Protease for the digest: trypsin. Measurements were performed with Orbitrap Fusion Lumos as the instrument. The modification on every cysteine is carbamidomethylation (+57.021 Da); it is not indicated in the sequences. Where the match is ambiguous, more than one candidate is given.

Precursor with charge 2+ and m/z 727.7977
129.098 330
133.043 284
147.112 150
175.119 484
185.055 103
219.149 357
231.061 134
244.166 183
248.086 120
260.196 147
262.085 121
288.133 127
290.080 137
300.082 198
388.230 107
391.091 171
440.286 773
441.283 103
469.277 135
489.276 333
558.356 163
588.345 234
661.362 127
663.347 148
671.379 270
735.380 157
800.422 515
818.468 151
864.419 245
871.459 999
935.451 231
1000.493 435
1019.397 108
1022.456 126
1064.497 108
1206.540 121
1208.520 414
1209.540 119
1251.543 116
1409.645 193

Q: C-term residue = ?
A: That is arginine (R).

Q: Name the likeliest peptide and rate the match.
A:
1. DDCEAEM[+15.9949]VTNVR, 99%

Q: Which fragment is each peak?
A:
- y1, 175.12
- y3, 388.23
- y4, 489.28
- y5, 588.35
- y6, 735.38
- y7, 864.42
- y8, 935.45
- y9, 1064.50
- b2, 231.06
- b3, 391.09
- y6-64, 671.38
- y7-64, 800.42
- y8-64, 871.46
- immonium C(cam), 133.04

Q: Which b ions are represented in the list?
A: b2 and b3.